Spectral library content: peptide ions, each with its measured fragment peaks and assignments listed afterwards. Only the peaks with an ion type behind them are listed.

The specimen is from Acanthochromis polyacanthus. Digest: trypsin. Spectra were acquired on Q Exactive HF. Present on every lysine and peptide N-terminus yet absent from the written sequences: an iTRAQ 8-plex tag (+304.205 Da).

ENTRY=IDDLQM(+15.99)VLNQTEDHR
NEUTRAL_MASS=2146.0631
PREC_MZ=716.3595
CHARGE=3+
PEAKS
101.071 [0.182] immonium Q
104.053 [0.120] immonium M
110.071 [0.272] immonium H
175.119 [0.341] y1
242.149 [0.024] int LQ
243.108 [0.027] int NQ
276.101 [0.048] int QM(+15.99)
294.166 [0.062] y2-H2O
305.209 [0.143] cleaved tag
312.177 [1.000] y2
360.193 [0.022] int M(+15.99)VL
418.294 [0.261] b1
427.200 [0.063] y3
533.322 [0.133] b2
556.247 [0.052] y4
648.348 [0.608] b3
657.294 [0.109] y5
761.434 [0.258] b4
785.348 [0.084] y6
882.360 [0.073] y7-NH3
889.490 [0.326] b5
899.392 [0.297] y7
972.523 [0.081] b6-CH4SO
995.445 [0.048] y8-NH3
1012.476 [0.200] y8
1036.527 [0.135] b6
1111.554 [0.094] y9
1135.586 [0.053] b7
END
Estimated confidence: 99%